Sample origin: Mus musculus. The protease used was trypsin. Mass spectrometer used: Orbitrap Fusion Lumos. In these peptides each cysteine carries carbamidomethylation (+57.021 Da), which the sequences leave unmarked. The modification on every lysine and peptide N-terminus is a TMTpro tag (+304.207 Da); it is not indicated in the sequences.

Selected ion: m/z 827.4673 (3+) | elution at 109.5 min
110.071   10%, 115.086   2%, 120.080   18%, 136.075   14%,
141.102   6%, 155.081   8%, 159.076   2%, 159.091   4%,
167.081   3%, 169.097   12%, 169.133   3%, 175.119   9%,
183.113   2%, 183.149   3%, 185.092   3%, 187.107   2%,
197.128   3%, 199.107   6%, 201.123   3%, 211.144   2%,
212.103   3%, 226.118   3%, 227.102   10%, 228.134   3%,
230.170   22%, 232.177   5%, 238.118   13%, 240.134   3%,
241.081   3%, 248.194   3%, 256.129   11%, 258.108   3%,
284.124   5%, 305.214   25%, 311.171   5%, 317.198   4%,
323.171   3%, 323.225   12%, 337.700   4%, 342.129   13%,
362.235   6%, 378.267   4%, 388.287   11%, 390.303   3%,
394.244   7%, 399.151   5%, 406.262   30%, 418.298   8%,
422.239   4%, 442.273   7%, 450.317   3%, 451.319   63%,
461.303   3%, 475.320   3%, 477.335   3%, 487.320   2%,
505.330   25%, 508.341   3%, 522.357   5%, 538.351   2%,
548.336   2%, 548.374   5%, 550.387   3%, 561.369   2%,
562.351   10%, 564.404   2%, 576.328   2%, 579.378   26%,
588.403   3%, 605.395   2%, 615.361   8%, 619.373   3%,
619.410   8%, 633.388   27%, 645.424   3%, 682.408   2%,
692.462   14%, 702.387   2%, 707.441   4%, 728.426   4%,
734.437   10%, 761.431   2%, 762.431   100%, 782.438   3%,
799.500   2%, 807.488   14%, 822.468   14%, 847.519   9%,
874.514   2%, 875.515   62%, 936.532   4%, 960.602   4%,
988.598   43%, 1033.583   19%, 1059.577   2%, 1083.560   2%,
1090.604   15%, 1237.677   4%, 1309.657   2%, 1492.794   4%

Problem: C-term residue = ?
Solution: That is lysine (K).

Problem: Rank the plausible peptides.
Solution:
1. TVQELLPASFGPEDLQK: secure

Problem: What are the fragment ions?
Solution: 120.080 (imm F); 141.102 (internal PA-CO); 155.081 (internal GP); 159.076 (internal AS); 169.097 (internal PA); 183.149 (internal LP-CO); 199.107 (internal PE-CO); 211.144 (internal LP); 227.102 (internal PE); 228.134 (internal VQ); 238.118 (internal PAS-H2O); 256.129 (internal PAS); 258.108 (internal QE); 284.124 (internal GPE); 305.214 (whole tag); 342.129 (internal PED); 378.267 (a1); 399.151 (internal GPED); 406.262 (b1); 451.319 (y1); 477.335 (a2); 487.320 (b2-H2O); 505.330 (b2); 561.369 (y2-H2O); 562.351 (y2-NH3); 579.378 (y2); 605.395 (a3); 633.388 (b3); 692.462 (y3); 734.437 (a4); 762.431 (b4); 807.488 (y4); 847.519 (a5); 875.515 (b5); 936.532 (y5); 960.602 (a6); 988.598 (b6); 1033.583 (y6); 1090.604 (y7); 1237.677 (y8); 1492.794 (y11)

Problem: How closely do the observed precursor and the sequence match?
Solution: The calculated m/z equals 827.4679; accordingly, the error equals -0.8 ppm.

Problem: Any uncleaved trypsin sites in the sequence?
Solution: No missed sites.

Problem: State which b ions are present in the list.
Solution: b1, b2, b3, b4, b5 and b6.